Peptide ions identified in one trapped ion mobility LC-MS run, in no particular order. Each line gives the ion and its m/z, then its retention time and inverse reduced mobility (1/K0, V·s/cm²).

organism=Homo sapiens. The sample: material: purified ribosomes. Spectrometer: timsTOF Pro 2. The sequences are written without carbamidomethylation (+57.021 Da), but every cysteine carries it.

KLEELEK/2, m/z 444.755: 14.9 min, 1/K0 0.783
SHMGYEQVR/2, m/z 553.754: 15.4 min, 1/K0 0.851
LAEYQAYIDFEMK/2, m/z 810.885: 84.3 min, 1/K0 1.050
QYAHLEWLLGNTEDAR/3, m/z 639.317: 78.0 min, 1/K0 0.870
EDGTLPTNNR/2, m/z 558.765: 18.3 min, 1/K0 0.857
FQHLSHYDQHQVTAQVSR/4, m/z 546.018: 28.7 min, 1/K0 0.860
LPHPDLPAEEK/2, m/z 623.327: 41.0 min, 1/K0 0.933
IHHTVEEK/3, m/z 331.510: 7.1 min, 1/K0 0.686
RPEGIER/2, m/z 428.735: 9.3 min, 1/K0 0.767
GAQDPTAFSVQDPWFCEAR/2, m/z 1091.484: 88.0 min, 1/K0 1.185
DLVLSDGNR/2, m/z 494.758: 38.3 min, 1/K0 0.837
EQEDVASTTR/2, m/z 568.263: 12.2 min, 1/K0 0.845
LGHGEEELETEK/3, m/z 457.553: 19.3 min, 1/K0 0.773
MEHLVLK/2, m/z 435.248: 29.3 min, 1/K0 0.779
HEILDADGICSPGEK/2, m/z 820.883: 47.2 min, 1/K0 1.033
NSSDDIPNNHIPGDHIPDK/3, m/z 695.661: 38.4 min, 1/K0 0.857
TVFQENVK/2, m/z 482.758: 29.0 min, 1/K0 0.816
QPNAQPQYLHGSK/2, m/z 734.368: 18.8 min, 1/K0 0.980
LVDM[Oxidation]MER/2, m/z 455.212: 22.1 min, 1/K0 0.791
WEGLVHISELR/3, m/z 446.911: 69.0 min, 1/K0 0.788
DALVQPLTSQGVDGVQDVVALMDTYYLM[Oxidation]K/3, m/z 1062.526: 105.4 min, 1/K0 1.219
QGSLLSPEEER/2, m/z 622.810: 37.8 min, 1/K0 0.915
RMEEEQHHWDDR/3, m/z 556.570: 11.5 min, 1/K0 0.817
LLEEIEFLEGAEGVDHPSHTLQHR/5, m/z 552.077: 77.4 min, 1/K0 0.804
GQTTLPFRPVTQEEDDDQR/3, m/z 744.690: 54.6 min, 1/K0 0.890
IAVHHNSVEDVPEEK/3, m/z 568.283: 21.6 min, 1/K0 0.863
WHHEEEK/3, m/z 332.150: 6.0 min, 1/K0 0.669
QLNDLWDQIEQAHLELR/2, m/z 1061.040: 99.2 min, 1/K0 1.195
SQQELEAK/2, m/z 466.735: 11.1 min, 1/K0 0.797
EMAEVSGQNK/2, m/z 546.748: 13.3 min, 1/K0 0.848
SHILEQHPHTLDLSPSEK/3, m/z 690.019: 37.9 min, 1/K0 0.891
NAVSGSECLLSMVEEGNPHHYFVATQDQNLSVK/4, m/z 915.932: 87.5 min, 1/K0 1.030
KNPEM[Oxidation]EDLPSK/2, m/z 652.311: 15.6 min, 1/K0 0.913
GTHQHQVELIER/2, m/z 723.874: 20.0 min, 1/K0 0.981
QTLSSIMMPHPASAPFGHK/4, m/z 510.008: 65.4 min, 1/K0 0.824
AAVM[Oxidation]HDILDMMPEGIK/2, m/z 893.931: 79.4 min, 1/K0 1.109
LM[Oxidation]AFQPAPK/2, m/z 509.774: 37.7 min, 1/K0 0.844
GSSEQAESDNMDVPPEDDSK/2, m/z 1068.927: 34.7 min, 1/K0 1.142